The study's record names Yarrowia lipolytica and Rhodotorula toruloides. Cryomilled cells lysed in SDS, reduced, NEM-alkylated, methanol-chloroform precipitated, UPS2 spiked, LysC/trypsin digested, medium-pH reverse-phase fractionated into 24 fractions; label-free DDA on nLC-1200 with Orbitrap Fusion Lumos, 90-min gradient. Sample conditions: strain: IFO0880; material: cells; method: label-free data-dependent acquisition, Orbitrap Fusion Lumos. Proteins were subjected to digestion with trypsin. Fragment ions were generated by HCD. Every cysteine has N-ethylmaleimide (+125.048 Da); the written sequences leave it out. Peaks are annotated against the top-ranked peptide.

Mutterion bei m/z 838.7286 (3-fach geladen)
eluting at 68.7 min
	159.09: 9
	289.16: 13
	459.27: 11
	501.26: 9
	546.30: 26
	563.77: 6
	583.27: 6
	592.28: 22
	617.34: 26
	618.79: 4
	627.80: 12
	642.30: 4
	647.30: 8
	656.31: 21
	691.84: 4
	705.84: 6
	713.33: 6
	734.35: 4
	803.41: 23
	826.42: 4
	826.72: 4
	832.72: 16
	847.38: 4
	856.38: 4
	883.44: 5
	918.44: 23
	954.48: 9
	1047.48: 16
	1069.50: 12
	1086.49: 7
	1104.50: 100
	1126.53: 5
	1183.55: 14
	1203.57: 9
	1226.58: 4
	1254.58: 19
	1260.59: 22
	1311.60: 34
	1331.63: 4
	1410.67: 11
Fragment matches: 289.16 = y3 +GGR, 459.27 = y5 +GL, 546.30 = y6 +S, 617.34 = y7 +A, 803.41 = y8 +W, 918.44 = y9 +D, 1047.48 = y10 +E, 1104.50 = y11 +G, 1203.57 = y12 +V, 1260.59 = y13 +G, 1331.63 = y14 +A, 501.26 = b4, 713.33 = b6 +PD, 826.42 = b7 +L, 883.44 = b8 +G, 954.48 = b9 +A, 1069.50 = b10 +D, 1126.53 = b11 +G, 563.77 = b11^2+, 1183.55 = b12 +G, 592.28 = b12^2+, 1254.58 = b13 +A, 627.80 = b13^2+, 1311.60 = b14 +G, 656.31 = b14^2+, 1410.67 = b15 +V, 705.84 = b15^2+, 734.35 = b16^2+ +G, 856.38 = b18^2+ +ED, 1086.49 = y11-H2O, 583.27 = b12-H2O^2+, 618.79 = b13-H2O^2+, 647.30 = b14-H2O^2+, 847.38 = b18-H2O^2+, 1226.58 = a13, 832.72 = p-H2O^3+, 159.09 = imm W
Best match: ASWRPDLGADGGAGVGEDWASGLGGR
How sure: 99%
Mods: none
Molecular formula: C107H160N34O37
Monoisotopic mass: 2513.1684 Da
Share of listed intensity explained: 98%
Cleavages seen: 18 of 25
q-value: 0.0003
Source protein: Translation initiation factor eIF2B subunit gamma (FGENESH: predicted gene_3.120, A0A0K3CAC8)
Protein positions: 369-394
Organism: Rhodotorula toruloides
Stretches of unproven order: A1-R4, P5-D6, G22-L23, G24-R26